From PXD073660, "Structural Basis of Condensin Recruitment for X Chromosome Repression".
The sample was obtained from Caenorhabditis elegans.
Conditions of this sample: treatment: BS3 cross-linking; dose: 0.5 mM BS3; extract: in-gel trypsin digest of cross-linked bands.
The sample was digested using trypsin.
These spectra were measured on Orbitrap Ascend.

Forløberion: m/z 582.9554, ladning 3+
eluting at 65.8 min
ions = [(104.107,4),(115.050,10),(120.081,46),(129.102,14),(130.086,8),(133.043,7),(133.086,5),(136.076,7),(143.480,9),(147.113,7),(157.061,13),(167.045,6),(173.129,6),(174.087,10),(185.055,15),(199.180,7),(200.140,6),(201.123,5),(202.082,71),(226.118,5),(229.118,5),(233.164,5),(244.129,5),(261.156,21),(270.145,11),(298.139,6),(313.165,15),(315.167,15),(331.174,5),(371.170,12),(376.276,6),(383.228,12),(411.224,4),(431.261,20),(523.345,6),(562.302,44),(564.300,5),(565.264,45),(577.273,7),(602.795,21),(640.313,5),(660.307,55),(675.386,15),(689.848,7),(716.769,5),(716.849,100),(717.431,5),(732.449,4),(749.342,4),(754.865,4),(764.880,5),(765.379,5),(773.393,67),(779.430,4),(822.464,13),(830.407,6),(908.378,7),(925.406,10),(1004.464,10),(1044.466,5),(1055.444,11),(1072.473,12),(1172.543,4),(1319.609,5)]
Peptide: SNILDSIC(+57.02)FIMGINK plus a sodium ion in place of a proton (+21.982 Da), site not determined [probable, 90%]
Source protein: Mitotic chromosome and X-chromosome-associated protein mix-1 (mix-1, Q09591)
Taxon: Caenorhabditis elegans
Measured neutral mass: 1745.844 Da
Annotated peaks: y(1) (147.113) | y(2) (261.156) | y(4) (431.261) | y(5) (562.302) | y(6) (675.386) | y(11) (1319.609) | y(11)++ (660.307) | y(12)++ (716.849) | y(13)++ (773.393) | y(14)++ (830.407) | b(2) (202.082) | b(3) (315.167) | b(5) (565.264) | b(7) (765.379) | b(8) (925.406) | b(9) (1072.473) | y(1)-H2O (129.102) | y(1)-NH3 (130.086) | y(2)-NH3 (244.129) | y(13)-NH3++ (764.880) | b(2)-NH3 (185.055) | b(3)-NH3 (298.139) | b(4)-NH3 (411.224) | b(8)-NH3 (908.378) | b(9)-NH3 (1055.444) | a(2) (174.087) | SI-CO internal (173.129) | SI internal (201.123) | imm(F) (120.081) | imm(C(cam)) (133.043)